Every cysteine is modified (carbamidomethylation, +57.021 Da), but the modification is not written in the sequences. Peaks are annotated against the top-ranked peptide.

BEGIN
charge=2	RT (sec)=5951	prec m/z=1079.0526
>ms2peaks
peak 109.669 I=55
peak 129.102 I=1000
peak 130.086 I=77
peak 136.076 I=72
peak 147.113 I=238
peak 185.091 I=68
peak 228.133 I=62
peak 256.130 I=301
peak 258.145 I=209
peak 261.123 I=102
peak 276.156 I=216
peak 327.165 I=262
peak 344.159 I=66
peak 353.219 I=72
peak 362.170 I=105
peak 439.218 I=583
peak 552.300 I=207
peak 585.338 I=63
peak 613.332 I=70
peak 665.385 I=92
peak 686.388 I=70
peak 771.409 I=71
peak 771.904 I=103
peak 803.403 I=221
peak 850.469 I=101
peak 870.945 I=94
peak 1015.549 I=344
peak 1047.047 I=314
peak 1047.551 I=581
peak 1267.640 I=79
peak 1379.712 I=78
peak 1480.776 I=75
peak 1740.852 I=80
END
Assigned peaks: y1 (147.113), y2 (276.156), y3 (439.218), y4 (552.300), y5 (665.385), y7 (850.469), b3 (353.219), b5 (613.332), b14^2+ (803.403), y1-H2O (129.102), y1-NH3 (130.086), y2-H2O (258.145), y13-CH4SO (1480.776), a5 (585.338), p-CH4SO^2+ (1047.047), internal PYT-H2O (344.159), internal PYT (362.170), imm(Y) (136.076), p-CH4SO^2+ iso1 (1047.551)
First choice: [Gln->pyro-Glu]-QIKPYTLM[Oxidation]SM[Oxidation]VANLLYEK [fairly high]
Molecular formula: C98H157N21O29S2
Theoretical neutral mass: 2156.0898 Da
Mass error: +0.4 ppm
Protein: Proteasome subunit beta type-3 (PSMB3, P49720)
Taxon: Homo sapiens
Measured neutral mass: 2156.091 Da
Order not shown by the fragments: Q1-K3, P4-Y5, T6-V11, A12-N13

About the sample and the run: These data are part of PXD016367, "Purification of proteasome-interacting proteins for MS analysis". Source organism: Homo sapiens. The study screens for proteins that interact with the proteasome in human HCT116 cells. Cells with an endogenous PSMD6-EGFP-3xFLAG knock-in and untagged wild-type cells were formaldehyde cross-linked, and proteasome complexes were affinity-purified with anti-FLAG beads for LC-MS/MS, with wild type as the background control. Sample details: strain: HCT116; material: cells; genotype: PSMD6-EGFP-3xFLAG knock-in (homozygous); treatment: formaldehyde cross-linking 0.2%; extract: anti-FLAG pull-down, FLAG peptide elution. enzyme=trypsin. Which instrument and fragmentation? Q Exactive and HCD.